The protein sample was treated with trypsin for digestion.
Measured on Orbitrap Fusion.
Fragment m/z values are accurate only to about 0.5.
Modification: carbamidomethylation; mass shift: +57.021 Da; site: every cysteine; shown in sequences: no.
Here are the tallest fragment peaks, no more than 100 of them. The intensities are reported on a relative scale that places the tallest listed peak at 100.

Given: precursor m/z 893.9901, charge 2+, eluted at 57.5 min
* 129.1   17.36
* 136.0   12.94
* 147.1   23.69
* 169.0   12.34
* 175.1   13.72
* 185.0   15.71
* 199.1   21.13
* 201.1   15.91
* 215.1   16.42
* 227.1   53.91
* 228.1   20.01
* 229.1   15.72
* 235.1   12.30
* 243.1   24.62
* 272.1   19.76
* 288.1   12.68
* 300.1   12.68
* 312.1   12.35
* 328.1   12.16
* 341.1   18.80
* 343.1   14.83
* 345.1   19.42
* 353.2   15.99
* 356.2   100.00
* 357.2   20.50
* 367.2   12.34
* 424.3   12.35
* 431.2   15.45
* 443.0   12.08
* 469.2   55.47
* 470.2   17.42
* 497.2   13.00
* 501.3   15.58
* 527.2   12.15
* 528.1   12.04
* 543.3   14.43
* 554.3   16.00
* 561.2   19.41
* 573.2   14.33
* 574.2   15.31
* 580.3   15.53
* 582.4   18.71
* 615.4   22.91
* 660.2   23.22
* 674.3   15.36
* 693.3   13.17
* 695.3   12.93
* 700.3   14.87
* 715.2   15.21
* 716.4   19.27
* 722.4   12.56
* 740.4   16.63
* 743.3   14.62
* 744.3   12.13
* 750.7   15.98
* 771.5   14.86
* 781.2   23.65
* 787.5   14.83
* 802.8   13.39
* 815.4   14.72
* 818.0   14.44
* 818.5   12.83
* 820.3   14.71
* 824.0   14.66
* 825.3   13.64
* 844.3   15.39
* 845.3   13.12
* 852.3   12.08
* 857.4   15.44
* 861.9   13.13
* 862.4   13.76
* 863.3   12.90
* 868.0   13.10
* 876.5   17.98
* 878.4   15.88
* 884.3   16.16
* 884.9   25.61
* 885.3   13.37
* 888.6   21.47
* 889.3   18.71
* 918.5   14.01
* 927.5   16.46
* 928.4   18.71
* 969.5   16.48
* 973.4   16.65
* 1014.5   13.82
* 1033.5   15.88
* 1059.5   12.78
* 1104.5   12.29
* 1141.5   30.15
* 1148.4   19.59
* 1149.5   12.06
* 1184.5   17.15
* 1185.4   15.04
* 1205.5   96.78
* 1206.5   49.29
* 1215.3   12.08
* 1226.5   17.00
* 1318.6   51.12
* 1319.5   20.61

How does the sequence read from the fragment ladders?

Given a precursor m/z of 893.9901 and a charge of 2+, the neutral mass equals 1785.966 Da.

Reading from the C-terminal end, the y series starts at water plus a proton (19.018):
y1 147.1: +128.1 = K/Q
y3 345.1: +198.0 = maybe P + T, or V + V; order not shown
y? 501.3: +156.2 = maybe R, or G + V; order not shown
y? 615.4: +114.1 = N
y? 771.5: +156.1 = maybe R, or G + V; order not shown
y? 918.5: +147.0 = perhaps F, or M(+15.99)
y? 1033.5: +115.0 = D
y? 1148.4: +114.9 = D
y? 1205.5: +57.1 = G
y? 1318.6: +113.1 = L/I
Subtracting the last y ion from MH+: 468.4 = unidentified residues

Take a proton (1.007) as the start and read the b series from the N-terminus:
b2 227.1: +226.1 = maybe E + P, or L/I + L/I; order not shown
b3 356.2: +129.1 = E
b4 469.2: +113.0 = L/I
b5 582.4: +113.2 = L/I

The steps fix [226.1 Da]ELLGDD[147.0 Da][156.1 Da]N[156.2 Da][198.0 Da](K/Q), where a mass stands for residues that they leave open. I and L are not distinguished.

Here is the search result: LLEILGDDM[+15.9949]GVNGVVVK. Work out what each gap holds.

LL weighs 226.168, for the gap of 226.1.
M[+15.9949] weighs 147.035, for the gap of 147.0.
GV weighs 156.090, for the gap of 156.1.
GV weighs 156.090, for the gap of 156.2.
VV weighs 198.137, for the gap of 198.0.
Its calculated mass is 1785.955 Da, and the precursor gives 1785.966.

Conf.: firm
Assignments: 129.1 y_1-H2O, 147.1 y_1, 199.1 a_2, 227.1 b_2, 328.1 a_3 or y_3-NH3, 345.1 y_3, 356.2 b_3, 357.2 b_3 M+1, 469.2 b_4, 470.2 b_4 M+1, 501.3 y_5, 554.3 a_5, 582.4 b_5, 615.4 y_6, 716.4 y_14²⁺, 771.5 y_8, 884.9 prec-H2O²⁺, 918.5 y_9, 1033.5 y_10, 1148.4 y_11, 1149.5 y_11 M+1, 1205.5 y_12, 1206.5 y_12 M+1, 1318.6 y_13, 1319.5 y_13 M+1